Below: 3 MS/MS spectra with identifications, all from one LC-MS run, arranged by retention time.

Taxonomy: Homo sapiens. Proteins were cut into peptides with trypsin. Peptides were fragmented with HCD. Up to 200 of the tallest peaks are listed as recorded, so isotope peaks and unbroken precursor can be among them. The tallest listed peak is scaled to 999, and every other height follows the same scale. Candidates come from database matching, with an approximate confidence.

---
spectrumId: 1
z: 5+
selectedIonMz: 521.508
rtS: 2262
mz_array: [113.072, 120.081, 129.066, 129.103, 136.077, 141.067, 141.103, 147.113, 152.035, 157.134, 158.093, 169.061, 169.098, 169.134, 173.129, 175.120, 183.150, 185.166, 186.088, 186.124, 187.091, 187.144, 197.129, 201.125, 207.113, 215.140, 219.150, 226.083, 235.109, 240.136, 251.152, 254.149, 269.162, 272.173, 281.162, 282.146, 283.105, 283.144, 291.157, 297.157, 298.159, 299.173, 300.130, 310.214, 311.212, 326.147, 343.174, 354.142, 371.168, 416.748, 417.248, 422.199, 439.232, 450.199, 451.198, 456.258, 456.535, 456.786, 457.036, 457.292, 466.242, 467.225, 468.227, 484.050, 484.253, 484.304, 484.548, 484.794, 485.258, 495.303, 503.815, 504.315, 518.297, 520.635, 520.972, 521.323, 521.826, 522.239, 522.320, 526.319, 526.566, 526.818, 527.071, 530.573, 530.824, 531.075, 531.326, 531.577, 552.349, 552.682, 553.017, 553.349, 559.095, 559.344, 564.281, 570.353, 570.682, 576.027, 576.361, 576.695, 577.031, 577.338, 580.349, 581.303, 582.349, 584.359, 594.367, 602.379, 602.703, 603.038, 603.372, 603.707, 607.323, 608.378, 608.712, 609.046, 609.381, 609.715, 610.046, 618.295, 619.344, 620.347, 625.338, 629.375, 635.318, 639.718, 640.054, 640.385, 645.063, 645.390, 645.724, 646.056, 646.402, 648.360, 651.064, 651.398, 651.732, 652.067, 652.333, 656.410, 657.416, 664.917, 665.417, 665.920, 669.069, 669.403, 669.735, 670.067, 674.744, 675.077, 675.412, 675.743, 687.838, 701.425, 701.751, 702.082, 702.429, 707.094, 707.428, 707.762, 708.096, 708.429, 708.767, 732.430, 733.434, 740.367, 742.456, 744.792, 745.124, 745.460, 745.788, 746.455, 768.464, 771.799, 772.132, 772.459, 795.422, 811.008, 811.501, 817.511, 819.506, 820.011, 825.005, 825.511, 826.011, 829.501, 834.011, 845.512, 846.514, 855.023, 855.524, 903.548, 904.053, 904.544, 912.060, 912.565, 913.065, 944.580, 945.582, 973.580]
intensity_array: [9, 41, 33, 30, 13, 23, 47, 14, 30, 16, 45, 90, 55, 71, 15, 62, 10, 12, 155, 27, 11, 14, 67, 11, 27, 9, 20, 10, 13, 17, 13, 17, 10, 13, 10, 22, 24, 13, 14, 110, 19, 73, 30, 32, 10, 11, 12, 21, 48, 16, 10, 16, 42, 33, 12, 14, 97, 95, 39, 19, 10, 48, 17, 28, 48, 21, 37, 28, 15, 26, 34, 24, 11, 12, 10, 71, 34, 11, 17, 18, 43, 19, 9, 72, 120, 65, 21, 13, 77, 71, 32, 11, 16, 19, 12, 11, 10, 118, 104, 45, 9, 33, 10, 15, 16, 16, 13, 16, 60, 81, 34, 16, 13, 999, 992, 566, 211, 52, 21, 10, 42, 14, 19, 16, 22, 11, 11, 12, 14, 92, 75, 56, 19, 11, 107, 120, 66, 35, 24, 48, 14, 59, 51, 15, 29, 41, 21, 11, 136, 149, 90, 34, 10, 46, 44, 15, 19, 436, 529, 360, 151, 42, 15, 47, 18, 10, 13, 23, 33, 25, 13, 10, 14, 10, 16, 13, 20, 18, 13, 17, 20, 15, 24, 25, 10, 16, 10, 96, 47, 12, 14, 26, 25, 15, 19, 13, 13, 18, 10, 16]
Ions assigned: 175.120 = y1 +R; 656.410 = y6; 503.815 = y9^2+ +PPR; 664.917 = y12^2+ +PPK; 552.349 = y15^3+ +GLR; 576.027 = y16^3+ +A; 912.060 = y17^2+ +P; 608.378 = y17^3+; 651.064 = y18^3+ +Q; 674.744 = y19^3+ +A; 707.094 = y20^3+ +P; 744.792 = y21^3+ +L; 768.464 = y22^3+ +A; 186.088 = b2 +GQ; 300.130 = b3 +N; 371.168 = b4 +A; 484.253 = b5 +L; 581.303 = b6 +P; 495.303 = y9-NH3^2+; 559.344 = y10-NH3^2+; 819.506 = y15-NH3^2+; 855.023 = y16-NH3^2+; 903.548 = y17-NH3^2+; 169.061 = b2-NH3; 283.105 = b3-NH3; 354.142 = b4-NH3; 466.242 = b5-H2O; 467.225 = b5-NH3; 564.281 = b6-NH3; 635.318 = b7-NH3; 158.093 = a2; 343.174 = a4; 456.258 = a5; 129.066 = internal AG; 141.103 = internal PA-CO; 169.098 = internal PA; 173.129 = internal SL-CO; 201.125 = internal SL; 297.157 = internal PAQ; 299.173 = internal NAL; 576.361 = internal PKPPR; 187.091 = b2 iso1; 298.159 = internal PAQ iso1; 468.227 = b5-NH3 iso1; 504.315 = y9^2+ iso1; 552.682 = y15^3+ iso1; 553.017 = y15^3+ iso2; 553.349 = y15^3+ iso3; 608.712 = y17^3+ iso1; 609.046 = y17^3+ iso2; 609.381 = y17^3+ iso3; 651.398 = y18^3+ iso1; 651.732 = y18^3+ iso2; 652.067 = y18^3+ iso3; 657.416 = y6 iso1; 665.417 = y12^2+ iso1; 665.920 = y12^2+ iso2; 675.077 = y19^3+ iso1; 675.412 = y19^3+ iso2; 675.743 = y19^3+ iso3; 707.428 = y20^3+ iso1; 707.762 = y20^3+ iso2; 708.096 = y20^3+ iso3; 745.124 = y21^3+ iso1; 745.460 = y21^3+ iso2; 745.788 = y21^3+ iso3; 820.011 = y15-NH3^2+ iso1; 855.524 = y16-NH3^2+ iso1; 904.053 = y17-NH3^2+ iso1; 912.565 = y17^2+ iso1; 913.065 = y17^2+ iso2
Best match: GQNALPAQPAGLRPPKPPRPASLLR isolated at M+1, 0.90
Elemental formula: C116H196N38O30; Organism: Homo sapiens

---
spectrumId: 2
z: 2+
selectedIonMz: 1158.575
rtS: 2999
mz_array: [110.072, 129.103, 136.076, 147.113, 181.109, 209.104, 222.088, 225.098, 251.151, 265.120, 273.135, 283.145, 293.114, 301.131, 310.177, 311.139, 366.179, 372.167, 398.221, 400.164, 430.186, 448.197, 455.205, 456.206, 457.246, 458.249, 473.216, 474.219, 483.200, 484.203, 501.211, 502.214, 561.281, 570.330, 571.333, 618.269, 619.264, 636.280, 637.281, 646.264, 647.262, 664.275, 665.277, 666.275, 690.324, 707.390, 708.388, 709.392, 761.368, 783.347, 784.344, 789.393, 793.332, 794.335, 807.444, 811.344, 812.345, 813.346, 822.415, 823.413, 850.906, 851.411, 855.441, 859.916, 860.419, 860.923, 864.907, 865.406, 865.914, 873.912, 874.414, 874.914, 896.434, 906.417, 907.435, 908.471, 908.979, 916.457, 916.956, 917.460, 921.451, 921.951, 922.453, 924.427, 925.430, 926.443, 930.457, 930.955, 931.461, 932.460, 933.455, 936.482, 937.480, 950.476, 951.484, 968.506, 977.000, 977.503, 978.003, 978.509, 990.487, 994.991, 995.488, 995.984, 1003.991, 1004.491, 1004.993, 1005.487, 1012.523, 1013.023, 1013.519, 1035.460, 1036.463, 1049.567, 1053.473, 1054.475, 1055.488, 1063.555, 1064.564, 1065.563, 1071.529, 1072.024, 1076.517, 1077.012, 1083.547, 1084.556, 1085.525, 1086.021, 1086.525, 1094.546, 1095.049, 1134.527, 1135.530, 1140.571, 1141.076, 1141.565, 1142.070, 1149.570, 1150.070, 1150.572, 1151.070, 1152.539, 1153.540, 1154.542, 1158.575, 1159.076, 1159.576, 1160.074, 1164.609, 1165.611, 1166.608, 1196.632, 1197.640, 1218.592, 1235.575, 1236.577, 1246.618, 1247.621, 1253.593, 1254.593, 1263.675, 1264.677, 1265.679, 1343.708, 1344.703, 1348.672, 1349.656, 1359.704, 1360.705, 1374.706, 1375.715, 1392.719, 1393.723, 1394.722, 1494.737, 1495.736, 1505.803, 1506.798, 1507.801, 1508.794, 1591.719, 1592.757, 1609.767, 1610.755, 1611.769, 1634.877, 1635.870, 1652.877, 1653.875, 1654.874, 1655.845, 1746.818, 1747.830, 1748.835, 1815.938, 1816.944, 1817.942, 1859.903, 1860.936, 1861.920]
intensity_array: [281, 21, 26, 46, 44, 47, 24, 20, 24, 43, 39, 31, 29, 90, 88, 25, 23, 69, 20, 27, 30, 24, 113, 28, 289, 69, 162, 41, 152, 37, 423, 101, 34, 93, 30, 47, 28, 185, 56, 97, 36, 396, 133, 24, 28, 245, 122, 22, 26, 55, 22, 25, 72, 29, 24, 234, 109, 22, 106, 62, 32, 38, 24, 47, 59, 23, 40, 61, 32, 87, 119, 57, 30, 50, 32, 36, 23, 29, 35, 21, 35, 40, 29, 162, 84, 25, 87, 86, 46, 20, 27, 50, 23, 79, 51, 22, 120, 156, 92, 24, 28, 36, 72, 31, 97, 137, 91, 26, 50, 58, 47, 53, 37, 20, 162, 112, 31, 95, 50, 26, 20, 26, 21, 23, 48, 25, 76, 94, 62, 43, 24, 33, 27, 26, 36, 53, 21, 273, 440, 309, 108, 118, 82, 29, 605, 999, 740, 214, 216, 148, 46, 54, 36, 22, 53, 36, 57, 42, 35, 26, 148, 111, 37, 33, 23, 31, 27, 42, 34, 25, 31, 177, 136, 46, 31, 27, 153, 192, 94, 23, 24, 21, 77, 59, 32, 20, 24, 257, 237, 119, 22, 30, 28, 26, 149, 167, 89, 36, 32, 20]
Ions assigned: 147.113 = y1 +K; 310.177 = y2 +Y; 457.246 = y3 +F; 570.330 = y4 +I; 707.390 = y5 +H; 822.415 = y6 +D; 950.476 = y7 +Q; 1063.555 = y8 +L; 1164.609 = y9 +T; 1263.675 = y10 +V; 1392.719 = y11 +E; 1505.803 = y12 +L; 1652.877 = y13 +F; 1815.938 = y14 +Y; 908.471 = y14^2+; 977.000 = y15^2+ +H; 1012.523 = y16^2+ +A; 293.114 = b2 +EY; 501.211 = b4 +AH; 664.275 = b5 +Y; 811.344 = b6 +F; 924.427 = b7 +L; 1053.473 = b8 +E; 1152.539 = b9 +V; 1253.593 = b10 +T; 1494.737 = b12 +LQ; 1609.767 = b13 +D; 1746.818 = b14 +H; 873.912 = b14^2+; 1859.903 = b15 +I; 930.457 = b15^2+; 1003.991 = b16^2+ +F; 1085.525 = b17^2+ +Y; 129.103 = y1-H2O; 933.455 = y7-NH3; 1374.706 = y11-H2O; 483.200 = b4-H2O; 646.264 = b5-H2O; 793.332 = b6-H2O; 906.417 = b7-H2O; 1035.460 = b8-H2O; 1134.527 = b9-H2O; 1235.575 = b10-H2O; 1348.672 = b11-H2O; 864.907 = b14-H2O^2+; 865.406 = b14-NH3^2+; 921.451 = b15-H2O^2+; 994.991 = b16-H2O^2+; 1076.517 = b17-H2O^2+; 265.120 = a2; 473.216 = a4; 636.280 = a5; 783.347 = a6; 896.434 = a7; 1149.570 = parent-H2O^2+; 1150.070 = parent-NH3^2+; 1158.575 = parent^2+; 181.109 = internal AH-CO; 209.104 = internal AH; 251.151 = internal HI; 273.135 = internal HY-CO; 283.145 = internal YF-CO; 301.131 = internal HY; 311.139 = internal YF; 366.179 = internal DHI; 372.167 = internal YAH; 398.221 = internal HIF; 448.197 = internal HYF; 561.281 = internal HYFL; 110.072 = imm. H; 136.076 = imm. Y; 458.249 = y3 iso1; 474.219 = a4 iso1; 484.203 = b4-H2O iso1; 502.214 = b4 iso1; 571.333 = y4 iso1; 637.281 = a5 iso1; 647.262 = b5-H2O iso1; 665.277 = b5 iso1; 666.275 = b5 iso2; 708.388 = y5 iso1; 709.392 = y5 iso2; 784.344 = a6 iso1; 794.335 = b6-H2O iso1; 812.345 = b6 iso1; 813.346 = b6 iso2; 823.413 = y6 iso1; 865.914 = b14-NH3^2+ iso1; 874.414 = b14^2+ iso1; 874.914 = b14^2+ iso2; 908.979 = y14^2+ iso1; 921.951 = b15-H2O^2+ iso1; 922.453 = b15-H2O^2+ iso2; 925.430 = b7 iso1; 930.955 = b15^2+ iso1; 931.461 = b15^2+ iso2; 951.484 = y7 iso1; 977.503 = y15^2+ iso1; 978.003 = y15^2+ iso2; 978.509 = y15^2+ iso3; 995.488 = b16-H2O^2+ iso1; 995.984 = b16-H2O^2+ iso2; 1004.491 = b16^2+ iso1; 1004.993 = b16^2+ iso2; 1005.487 = b16^2+ iso3; 1013.023 = y16^2+ iso1; 1013.519 = y16^2+ iso2; 1036.463 = b8-H2O iso1; 1054.475 = b8 iso1; 1055.488 = b8 iso2; 1064.564 = y8 iso1; 1065.563 = y8 iso2; 1077.012 = b17-H2O^2+ iso1; 1086.021 = b17^2+ iso1; 1086.525 = b17^2+ iso2; 1135.530 = b9-H2O iso1; 1150.572 = parent-NH3^2+ iso1; 1151.070 = parent-NH3^2+ iso2; 1153.540 = b9 iso1; 1154.542 = b9 iso2; 1159.076 = parent^2+ iso1; 1159.576 = parent^2+ iso2; 1160.074 = parent^2+ iso3; 1165.611 = y9 iso1; 1166.608 = y9 iso2; 1236.577 = b10-H2O iso1; 1254.593 = b10 iso1; 1264.677 = y10 iso1; 1265.679 = y10 iso2; 1375.715 = y11-H2O iso1; 1393.723 = y11 iso1; 1394.722 = y11 iso2; 1495.736 = b12 iso1; 1506.798 = y12 iso1; 1507.801 = y12 iso2; 1508.794 = y12 iso3; 1653.875 = y13 iso1; 1654.874 = y13 iso2; 1747.830 = b14 iso1; 1748.835 = b14 iso2; 1816.944 = y14 iso1; 1817.942 = y14 iso2
Best match: EYAHYFLEVTLQDHIFYK, 0.99
Elemental formula: C112H154N24O30; Organism: Homo sapiens

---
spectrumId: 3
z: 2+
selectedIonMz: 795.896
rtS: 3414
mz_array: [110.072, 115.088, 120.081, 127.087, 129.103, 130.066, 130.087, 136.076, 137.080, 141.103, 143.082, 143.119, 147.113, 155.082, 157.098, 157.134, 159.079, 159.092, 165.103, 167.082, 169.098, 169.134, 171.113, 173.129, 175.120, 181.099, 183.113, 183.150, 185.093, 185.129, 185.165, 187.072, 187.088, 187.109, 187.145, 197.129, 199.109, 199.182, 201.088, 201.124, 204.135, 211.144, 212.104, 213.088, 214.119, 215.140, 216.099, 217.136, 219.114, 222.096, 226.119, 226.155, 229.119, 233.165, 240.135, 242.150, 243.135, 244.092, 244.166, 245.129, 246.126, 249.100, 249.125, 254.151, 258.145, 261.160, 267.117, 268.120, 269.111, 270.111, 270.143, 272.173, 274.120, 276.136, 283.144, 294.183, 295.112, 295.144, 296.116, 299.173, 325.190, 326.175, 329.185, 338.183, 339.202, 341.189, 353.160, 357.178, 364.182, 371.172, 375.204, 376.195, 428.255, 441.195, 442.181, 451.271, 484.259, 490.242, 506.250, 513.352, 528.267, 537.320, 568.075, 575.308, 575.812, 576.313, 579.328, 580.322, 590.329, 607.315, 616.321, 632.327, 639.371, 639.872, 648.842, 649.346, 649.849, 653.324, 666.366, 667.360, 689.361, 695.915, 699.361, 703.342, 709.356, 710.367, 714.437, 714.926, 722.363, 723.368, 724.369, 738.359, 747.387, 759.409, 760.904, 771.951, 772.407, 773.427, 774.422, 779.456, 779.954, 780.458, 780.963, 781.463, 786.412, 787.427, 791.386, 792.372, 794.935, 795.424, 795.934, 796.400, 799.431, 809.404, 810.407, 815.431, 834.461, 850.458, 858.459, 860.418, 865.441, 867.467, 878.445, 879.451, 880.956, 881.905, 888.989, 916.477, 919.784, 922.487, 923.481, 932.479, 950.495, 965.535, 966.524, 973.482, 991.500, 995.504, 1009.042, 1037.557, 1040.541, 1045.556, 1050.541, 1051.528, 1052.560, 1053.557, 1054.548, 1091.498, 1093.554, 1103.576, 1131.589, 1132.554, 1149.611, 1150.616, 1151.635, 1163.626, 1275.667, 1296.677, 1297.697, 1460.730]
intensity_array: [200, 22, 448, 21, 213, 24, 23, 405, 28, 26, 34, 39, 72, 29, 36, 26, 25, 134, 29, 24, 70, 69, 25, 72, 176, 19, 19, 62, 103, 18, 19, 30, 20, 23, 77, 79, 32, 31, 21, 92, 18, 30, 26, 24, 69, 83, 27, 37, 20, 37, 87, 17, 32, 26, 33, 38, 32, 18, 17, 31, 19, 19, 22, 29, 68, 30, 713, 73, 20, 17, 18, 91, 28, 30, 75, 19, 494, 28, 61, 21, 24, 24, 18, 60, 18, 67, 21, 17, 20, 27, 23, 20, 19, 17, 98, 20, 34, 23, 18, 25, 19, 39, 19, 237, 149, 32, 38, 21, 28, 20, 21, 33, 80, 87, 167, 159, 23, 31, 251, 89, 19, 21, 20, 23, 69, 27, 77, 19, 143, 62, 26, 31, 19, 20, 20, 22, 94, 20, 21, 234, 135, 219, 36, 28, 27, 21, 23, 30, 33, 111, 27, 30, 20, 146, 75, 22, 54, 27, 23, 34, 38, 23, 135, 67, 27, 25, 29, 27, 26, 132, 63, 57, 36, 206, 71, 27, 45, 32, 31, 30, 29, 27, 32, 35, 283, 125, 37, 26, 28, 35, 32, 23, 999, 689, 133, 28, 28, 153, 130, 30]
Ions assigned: 175.120 = y1 +R; 338.183 = y2 +Y; 451.271 = y3 +L; 579.328 = y4 +Q; 666.366 = y5 +S; 779.456 = y6 +L; 965.535 = y7 +W; 1052.560 = y8 +S; 1149.611 = y9 +P; 575.308 = y9^2+; 1296.677 = y10 +F; 648.842 = y10^2+; 295.112 = b2 +MY; 442.181 = b3 +F; 1131.589 = y9-H2O; 267.117 = a2; 157.098 = internal PS-CO; 167.082 = internal PS-H2O; 173.129 = internal LS-CO; 183.113 = internal LS-H2O; 185.093 = internal PS; 201.124 = internal LS; 216.099 = internal SQ; 217.136 = internal FP-CO; 242.150 = internal QL; 245.129 = internal FP; 246.126 = internal SW-CO; 274.120 = internal SW; 329.185 = internal LSQ; 353.160 = internal PSW-H2O; 371.172 = internal PSW; 484.259 = internal PSWL; 120.081 = imm. F; 136.076 = imm. Y; 159.092 = imm. W; 137.080 = imm. Y iso1; 268.120 = a2 iso1; 296.116 = b2 iso1; 575.812 = y9^2+ iso1; 576.313 = y9^2+ iso2; 649.346 = y10^2+ iso1; 649.849 = y10^2+ iso2; 780.458 = y6 iso1; 781.463 = y6 iso2; 1053.557 = y8 iso1; 1150.616 = y9 iso1
Best match: MYFPSWLSQLYR, 0.99
Elemental formula: C77H107N17O18S; Organism: Homo sapiens